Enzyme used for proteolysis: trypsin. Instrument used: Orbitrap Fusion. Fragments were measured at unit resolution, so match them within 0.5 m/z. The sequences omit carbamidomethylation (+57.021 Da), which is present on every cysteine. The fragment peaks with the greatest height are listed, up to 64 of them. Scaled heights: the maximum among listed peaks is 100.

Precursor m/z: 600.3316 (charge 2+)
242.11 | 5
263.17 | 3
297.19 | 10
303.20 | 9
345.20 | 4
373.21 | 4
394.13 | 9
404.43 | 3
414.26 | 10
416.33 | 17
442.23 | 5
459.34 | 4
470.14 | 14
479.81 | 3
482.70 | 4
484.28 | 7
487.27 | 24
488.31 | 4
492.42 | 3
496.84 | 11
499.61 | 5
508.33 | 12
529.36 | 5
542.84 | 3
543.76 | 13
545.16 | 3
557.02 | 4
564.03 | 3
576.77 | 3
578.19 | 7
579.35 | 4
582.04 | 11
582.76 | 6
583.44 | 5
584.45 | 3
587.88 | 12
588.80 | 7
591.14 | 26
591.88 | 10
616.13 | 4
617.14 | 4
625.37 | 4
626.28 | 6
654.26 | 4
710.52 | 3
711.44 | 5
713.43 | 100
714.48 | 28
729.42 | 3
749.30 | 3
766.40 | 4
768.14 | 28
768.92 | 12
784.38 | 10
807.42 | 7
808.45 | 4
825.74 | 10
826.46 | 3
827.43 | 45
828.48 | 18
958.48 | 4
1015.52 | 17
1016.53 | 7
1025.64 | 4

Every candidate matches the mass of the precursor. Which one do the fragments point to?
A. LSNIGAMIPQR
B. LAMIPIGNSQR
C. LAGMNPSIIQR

Option C: LAGMNPSIIQR. Matched b and y ion counts: 3 for A, 5 for B and 18 for C.

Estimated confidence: 99%
Annotation: 303.20 is y2, 416.33 is y3, 529.36 is y4, 713.43 is y6, 827.43 is y7, 414.26 is y7++, 958.48 is y8, 479.81 is y8++, 1015.52 is y9, 508.33 is y9++, 543.76 is y10++, 242.11 is b3, 373.21 is b4, 487.27 is b5, 784.38 is b8, 1025.64 is b10, 470.14 is b5-NH3, 654.26 is b7-NH3, 766.40 is b8-H2O, 345.20 is a4, 591.14 is prec-H2O++, 488.31 is b5 isotope, 714.48 is y6 isotope, 828.48 is y7 isotope, 1016.53 is y9 isotope